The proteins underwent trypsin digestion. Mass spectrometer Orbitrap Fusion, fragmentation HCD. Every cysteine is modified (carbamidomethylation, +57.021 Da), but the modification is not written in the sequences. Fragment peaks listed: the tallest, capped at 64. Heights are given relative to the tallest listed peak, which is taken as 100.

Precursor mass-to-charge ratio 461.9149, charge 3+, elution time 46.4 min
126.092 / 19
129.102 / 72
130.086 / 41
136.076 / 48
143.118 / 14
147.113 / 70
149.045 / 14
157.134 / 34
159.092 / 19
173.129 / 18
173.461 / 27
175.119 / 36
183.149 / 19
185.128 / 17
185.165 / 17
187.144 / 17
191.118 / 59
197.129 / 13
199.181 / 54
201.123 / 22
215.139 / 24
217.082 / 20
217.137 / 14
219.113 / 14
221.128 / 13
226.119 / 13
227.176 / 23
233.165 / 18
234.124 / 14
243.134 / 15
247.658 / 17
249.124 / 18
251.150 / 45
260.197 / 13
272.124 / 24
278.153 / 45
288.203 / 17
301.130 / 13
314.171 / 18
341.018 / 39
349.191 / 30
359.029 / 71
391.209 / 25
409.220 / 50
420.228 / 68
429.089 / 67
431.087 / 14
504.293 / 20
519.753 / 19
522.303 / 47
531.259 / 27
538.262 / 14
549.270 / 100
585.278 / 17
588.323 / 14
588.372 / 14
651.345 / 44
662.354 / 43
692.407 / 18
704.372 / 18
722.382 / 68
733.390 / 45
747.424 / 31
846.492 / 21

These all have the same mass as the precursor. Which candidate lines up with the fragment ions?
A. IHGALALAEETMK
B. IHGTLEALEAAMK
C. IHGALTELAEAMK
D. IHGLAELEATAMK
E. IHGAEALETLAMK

B: IHGTLEALEAAMK.

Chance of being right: 0.99
Marked peaks: 549.270 (y(5)), 129.102 (y(1)-H2O), 147.113 (y(1)), 420.228 (y(4)), 722.382 (b(7)), 409.220 (b(4)), 522.303 (b(5)), 278.153 (y(2)), 733.390 (y(7)), 251.150 (b(2)), 651.345 (b(6)), 662.354 (y(6)), 130.086 (y(1)-NH3), 157.134 (AL-CO internal), 349.191 (y(3)), 531.259 (y(5)-H2O), 391.209 (b(4)-H2O), 272.124 (EAA internal), 215.139 (TL internal), 504.293 (b(5)-H2O), 314.171 (LEA internal), 704.372 (b(7)-H2O), 185.128 (AL internal), 187.144 (TL-CO internal), 243.134 (LE internal), 197.129 (TL-H2O internal)